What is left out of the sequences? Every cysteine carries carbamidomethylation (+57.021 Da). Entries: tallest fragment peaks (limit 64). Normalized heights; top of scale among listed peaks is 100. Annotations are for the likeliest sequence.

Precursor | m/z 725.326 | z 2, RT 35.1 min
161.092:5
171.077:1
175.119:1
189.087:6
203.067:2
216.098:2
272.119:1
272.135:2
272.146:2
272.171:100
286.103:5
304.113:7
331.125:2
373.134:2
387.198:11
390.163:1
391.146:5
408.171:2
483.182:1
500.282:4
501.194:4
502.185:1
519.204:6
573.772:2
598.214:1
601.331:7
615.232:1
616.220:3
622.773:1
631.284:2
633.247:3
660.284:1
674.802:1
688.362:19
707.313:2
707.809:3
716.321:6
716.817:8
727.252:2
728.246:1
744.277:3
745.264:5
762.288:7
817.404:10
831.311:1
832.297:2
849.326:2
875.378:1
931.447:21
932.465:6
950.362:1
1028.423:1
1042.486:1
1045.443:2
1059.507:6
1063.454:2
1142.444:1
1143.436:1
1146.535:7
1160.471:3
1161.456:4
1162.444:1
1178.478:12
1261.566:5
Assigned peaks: 175.119: y1 +R, 272.171: y2 +P, 387.198: y3 +D, 500.282: y4 +L, 601.331: y5 +T, 688.362: y6 +S, 817.404: y7 +E, 931.447: y8 +N, 1059.507: y9 +Q, 1146.535: y10 +S, 573.772: y10^2+, 1261.566: y11 +D, 631.284: y11^2+, 674.802: y12^2+ +S, 189.087: b2 +TS, 304.113: b3 +D, 391.146: b4 +S, 519.204: b5 +Q, 633.247: b6 +N, 762.288: b7 +E, 849.326: b8 +S, 950.362: b9 +T, 1063.454: b10 +L, 1178.478: b11 +D, 1042.486: y9-NH3, 622.773: y11-NH3^2+, 171.077: b2-H2O, 286.103: b3-H2O, 373.134: b4-H2O, 501.194: b5-H2O, 615.232: b6-H2O, 616.220: b6-NH3, 744.277: b7-H2O, 745.264: b7-NH3, 831.311: b8-H2O, 832.297: b8-NH3, 1045.443: b10-H2O, 1160.471: b11-H2O, 1161.456: b11-NH3, 161.092: a2, 716.321: precursor-H2O^2+, 716.817: precursor-NH3^2+, 203.067: internal SD, 216.098: internal SQ, 331.125: internal DSQ
Ranked matches:
1. TSDSQNESTLDPR (prob. 99%)
Chemical formula: C56H92N18O27 | Theoretical neutral mass: 1448.6379 Da | Bonds covered: 12 of 12 | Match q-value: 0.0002 | Source protein: PWI domain-containing protein C825.05c (SPCC825.05c, Q9USH5) | Residues: 83-95 | Protein's organism: Schizosaccharomyces pombe | Neutral mass: 1448.637 Da | Residues whose order the peaks leave open: none

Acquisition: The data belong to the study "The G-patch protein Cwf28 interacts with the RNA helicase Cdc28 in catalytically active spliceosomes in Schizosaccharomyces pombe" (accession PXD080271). This one is from Schizosaccharomyces pombe. Experimental condition: strain: h- cwf28-TAP::KanMX4; genotype: Cwf28 C-terminally TAP-tagged; material: tandem affinity purification eluate from cells; treatment: bait: Cwf28-TAP; medium: YE + 5S, 32 °C; extract: tandem affinity purification, tryptic digest. Digestion: trypsin. Instrument: LTQ Orbitrap Elite (fragmentation by HCD).